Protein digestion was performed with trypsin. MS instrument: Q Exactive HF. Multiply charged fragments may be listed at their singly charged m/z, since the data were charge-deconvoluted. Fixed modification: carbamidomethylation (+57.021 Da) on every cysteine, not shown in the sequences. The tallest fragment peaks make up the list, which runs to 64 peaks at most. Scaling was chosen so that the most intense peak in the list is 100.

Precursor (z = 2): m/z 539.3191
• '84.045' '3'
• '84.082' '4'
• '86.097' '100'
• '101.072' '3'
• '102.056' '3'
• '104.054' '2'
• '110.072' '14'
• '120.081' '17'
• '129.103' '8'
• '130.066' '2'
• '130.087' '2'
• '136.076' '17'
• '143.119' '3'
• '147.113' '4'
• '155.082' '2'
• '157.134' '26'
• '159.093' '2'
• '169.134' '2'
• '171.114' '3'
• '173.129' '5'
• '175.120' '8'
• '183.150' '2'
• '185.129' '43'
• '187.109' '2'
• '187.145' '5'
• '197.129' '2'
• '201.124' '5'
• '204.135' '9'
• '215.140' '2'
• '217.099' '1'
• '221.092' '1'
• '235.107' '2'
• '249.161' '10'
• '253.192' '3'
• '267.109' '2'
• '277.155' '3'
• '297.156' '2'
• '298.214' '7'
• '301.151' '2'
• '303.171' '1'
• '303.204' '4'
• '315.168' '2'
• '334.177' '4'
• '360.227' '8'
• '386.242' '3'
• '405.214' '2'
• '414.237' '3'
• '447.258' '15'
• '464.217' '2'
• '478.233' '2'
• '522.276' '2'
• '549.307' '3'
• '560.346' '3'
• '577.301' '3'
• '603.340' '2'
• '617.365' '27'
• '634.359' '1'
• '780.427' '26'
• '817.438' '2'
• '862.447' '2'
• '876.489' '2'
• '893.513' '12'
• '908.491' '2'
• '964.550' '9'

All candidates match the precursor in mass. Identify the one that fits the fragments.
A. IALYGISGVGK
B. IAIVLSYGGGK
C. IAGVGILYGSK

Choice A, IALYGISGVGK.

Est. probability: 99%
What each peak is:
K-NH3 immonium	84.082
L/I immonium	86.097
y1-H2O	129.103
y1-NH3	130.087
Y immonium	136.076
int GI-CO	143.119
y1	147.113
a2	157.134
int GI	171.114
int IS-CO	173.129
b2	185.129
y2-NH3	187.109
int IS	201.124
y2	204.135
int YG	221.092
int LY-CO	249.161
int LY	277.155
b3	298.214
int SGVG	301.151
y3	303.204
int GISG	315.168
int LYG	334.177
y4	360.227
int ALYG	405.214
y5	447.258
y6	560.346
y7	617.365
y8	780.427
y9-NH3	876.489
y9	893.513
y10	964.550